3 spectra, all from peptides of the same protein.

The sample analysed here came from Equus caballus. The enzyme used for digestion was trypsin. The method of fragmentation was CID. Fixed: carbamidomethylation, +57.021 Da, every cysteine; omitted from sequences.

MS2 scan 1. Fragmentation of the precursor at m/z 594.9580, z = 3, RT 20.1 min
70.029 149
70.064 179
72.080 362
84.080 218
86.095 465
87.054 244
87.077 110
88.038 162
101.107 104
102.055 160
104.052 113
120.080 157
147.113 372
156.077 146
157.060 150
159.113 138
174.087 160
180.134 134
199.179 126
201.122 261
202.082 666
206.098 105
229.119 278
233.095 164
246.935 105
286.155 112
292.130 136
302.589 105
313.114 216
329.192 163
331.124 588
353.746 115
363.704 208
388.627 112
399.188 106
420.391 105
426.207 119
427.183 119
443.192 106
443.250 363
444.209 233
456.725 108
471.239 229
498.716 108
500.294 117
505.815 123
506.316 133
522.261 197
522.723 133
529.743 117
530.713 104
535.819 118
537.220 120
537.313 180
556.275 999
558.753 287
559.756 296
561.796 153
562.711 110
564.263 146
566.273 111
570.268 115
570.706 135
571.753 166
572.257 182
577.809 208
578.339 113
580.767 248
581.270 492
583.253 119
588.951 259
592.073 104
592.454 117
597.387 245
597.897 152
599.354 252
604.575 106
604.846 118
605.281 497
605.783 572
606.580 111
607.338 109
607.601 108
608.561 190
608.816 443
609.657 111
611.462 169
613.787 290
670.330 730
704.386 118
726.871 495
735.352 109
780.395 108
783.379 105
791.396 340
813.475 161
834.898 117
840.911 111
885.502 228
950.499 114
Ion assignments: [(329.192, "y3+ +GPR"), (780.395, "y6+ +QWH"), (556.275, "y9++ +PSF"), (613.787, "y10++ +D"), (670.330, "y11++ +I"), (726.871, "y12++ +L"), (791.396, "y13++ +E"), (834.898, "y14++ +S"), (202.082, "b2+ +NS"), (331.124, "b3+ +E"), (444.209, "b4+ +L"), (605.281, "y10-NH3++"), (313.114, "b3-H2O+"), (427.183, "b4-NH3+"), (87.054, "a1+"), (174.087, "a2+"), (588.951, "parent-H2O+++"), (443.250, "internal SELI"), (70.064, "immonium P"), (86.095, "immonium L/I"), (88.038, "immonium D"), (102.055, "immonium E"), (120.080, "immonium F"), (605.783, "y10-NH3++ 13C")]
Putative IDs: {"NSELIDPSFQWHGPR": "99%"}

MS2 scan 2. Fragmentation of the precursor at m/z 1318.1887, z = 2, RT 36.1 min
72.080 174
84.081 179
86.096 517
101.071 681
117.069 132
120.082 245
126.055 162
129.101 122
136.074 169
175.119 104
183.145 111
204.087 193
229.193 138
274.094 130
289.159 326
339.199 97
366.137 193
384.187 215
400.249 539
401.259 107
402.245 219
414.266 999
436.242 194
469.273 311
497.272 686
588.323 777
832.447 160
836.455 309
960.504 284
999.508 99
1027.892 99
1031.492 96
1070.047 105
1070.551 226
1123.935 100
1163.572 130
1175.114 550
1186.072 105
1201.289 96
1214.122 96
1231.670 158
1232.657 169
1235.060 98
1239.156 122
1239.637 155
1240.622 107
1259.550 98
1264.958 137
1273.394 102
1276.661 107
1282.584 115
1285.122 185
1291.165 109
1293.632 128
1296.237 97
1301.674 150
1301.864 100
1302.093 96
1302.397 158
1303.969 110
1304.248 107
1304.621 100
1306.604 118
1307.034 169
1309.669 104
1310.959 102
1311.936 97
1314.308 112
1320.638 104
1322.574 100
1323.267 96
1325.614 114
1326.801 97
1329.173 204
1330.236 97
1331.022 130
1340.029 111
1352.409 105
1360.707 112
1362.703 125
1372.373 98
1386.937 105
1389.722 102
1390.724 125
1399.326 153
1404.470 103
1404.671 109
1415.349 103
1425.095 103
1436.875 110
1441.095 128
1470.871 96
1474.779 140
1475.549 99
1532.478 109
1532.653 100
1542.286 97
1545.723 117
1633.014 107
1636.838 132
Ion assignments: [(175.119, "y1+ +R"), (289.159, "y2+ +N"), (402.245, "y3+ +I"), (588.323, "y4+ +W"), (832.447, "y6+ +MI"), (960.504, "y7+ +Q"), (1231.670, "y10+ +GTL"), (1360.707, "y11+ +E"), (1636.838, "y13+ +YI"), (1070.047, "y17++"), (1175.114, "y19++ +PL"), (1239.156, "y20++ +Q"), (384.187, "b4+"), (497.272, "b5+ +L"), (836.455, "b8+ +PEI"), (999.508, "b9+ +Y"), (1545.723, "b14-NH3+"), (469.273, "a5+"), (1309.669, "parent-NH3++"), (339.199, "internal QPL"), (86.096, "immonium L/I"), (101.071, "immonium Q"), (136.074, "immonium Y"), (1070.551, "y17++ 13C")]
Putative IDs: {"SAQPLPEIYYIEGTLQMIWINR": "99%"}

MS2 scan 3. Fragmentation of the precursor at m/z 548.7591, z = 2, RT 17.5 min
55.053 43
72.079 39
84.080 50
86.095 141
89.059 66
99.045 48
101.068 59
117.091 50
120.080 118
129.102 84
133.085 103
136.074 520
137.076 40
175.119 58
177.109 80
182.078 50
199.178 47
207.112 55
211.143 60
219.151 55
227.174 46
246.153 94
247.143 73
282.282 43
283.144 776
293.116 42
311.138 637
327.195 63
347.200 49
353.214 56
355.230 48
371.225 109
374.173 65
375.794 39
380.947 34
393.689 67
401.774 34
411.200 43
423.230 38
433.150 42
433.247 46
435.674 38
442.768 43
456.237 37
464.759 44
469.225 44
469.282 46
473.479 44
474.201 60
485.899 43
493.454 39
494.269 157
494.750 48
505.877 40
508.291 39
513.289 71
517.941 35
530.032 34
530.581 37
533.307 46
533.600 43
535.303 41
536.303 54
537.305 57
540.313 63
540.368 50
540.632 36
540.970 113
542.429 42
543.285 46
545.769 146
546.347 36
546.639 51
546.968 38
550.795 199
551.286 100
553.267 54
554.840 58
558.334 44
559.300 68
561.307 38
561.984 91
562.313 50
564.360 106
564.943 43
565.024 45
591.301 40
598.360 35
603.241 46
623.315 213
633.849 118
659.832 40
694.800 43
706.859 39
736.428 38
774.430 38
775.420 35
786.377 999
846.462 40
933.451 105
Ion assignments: [(175.119, "y1+ +R"), (246.153, "y2+ +A"), (347.200, "y3+ +T"), (494.269, "y4+ +F"), (623.315, "y5+ +E"), (786.377, "y6+ +Y"), (393.689, "y6++"), (933.451, "y7+ +F"), (311.138, "b2+ +YF"), (474.201, "b3+ +Y"), (603.241, "b4+ +E"), (283.144, "a2+"), (120.080, "immonium F"), (136.074, "immonium Y")]
Putative IDs: {"YFYEFTAR": "99%"}

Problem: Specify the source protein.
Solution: Zona pellucida binding protein (ZPBP, A0A3Q2GWC0).

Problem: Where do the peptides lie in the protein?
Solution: NSELIDPSFQWHGPR (225-239), YFYEFTAR (301-308), SAQPLPEIYYIEGTLQMIWINR (412-433).

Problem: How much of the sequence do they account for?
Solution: They cover 45 of 497 residues (9%).